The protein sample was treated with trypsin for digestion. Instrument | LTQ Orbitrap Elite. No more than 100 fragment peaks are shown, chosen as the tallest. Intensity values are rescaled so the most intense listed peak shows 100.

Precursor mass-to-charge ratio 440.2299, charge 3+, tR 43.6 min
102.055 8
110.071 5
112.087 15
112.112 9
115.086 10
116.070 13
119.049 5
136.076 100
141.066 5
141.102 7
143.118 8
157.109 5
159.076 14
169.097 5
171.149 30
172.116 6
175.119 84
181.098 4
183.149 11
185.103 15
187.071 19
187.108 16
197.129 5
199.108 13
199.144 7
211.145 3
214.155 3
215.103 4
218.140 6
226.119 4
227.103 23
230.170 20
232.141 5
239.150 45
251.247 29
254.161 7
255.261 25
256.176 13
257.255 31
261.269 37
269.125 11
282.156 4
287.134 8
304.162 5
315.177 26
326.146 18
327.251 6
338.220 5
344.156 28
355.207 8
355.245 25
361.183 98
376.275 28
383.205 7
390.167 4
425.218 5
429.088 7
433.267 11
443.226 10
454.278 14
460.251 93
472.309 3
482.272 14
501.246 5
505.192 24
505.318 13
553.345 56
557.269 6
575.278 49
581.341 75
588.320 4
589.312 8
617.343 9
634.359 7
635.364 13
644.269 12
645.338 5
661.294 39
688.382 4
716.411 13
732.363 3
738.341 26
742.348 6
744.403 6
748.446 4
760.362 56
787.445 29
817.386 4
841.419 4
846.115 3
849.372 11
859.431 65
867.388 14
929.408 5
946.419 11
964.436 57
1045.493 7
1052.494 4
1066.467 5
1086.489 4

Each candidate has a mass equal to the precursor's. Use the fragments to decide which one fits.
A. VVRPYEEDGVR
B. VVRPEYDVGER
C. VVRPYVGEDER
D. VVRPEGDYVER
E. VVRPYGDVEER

B

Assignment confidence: high
Peak identities: imm E at 102.06 | imm R-NH3 at 112.09 | imm Y at 136.08 | y1-H2O+ at 157.11 | int. GE-CO at 159.08 | a2+ at 171.15 | y1+ at 175.12 | y3++ at 181.10 | int. GE at 187.07 | int. DV-CO at 187.11 | int. PE-CO at 199.11 | b2+ at 199.14 | int. DV at 215.10 | b4-NH3++ at 218.14 | int. PE at 227.10 | int. RP at 254.16 | int. VR at 256.18 | y2-NH3+ at 287.13 | y2+ at 304.16 | a3+ at 327.25 | b3-NH3+ at 338.22 | y3-NH3+ at 344.16 | b3+ at 355.25 | y3+ at 361.18 | int. RPE at 383.21 | int. PEY at 390.17 | y4-NH3+ at 443.23 | y4+ at 460.25 | int. VRPE at 482.27 | int. PEYD at 505.19 | a5+ at 553.35 | y5-H2O+ at 557.27 | y5+ at 575.28 | b5+ at 581.34 | a6+ at 716.41 | y6+ at 738.34 | b6+ at 744.40 | b7-H2O+ at 841.42 | y7-H2O+ at 849.37 | b7+ at 859.43 | y7+ at 867.39 | y8-H2O+ at 946.42 | y8+ at 964.44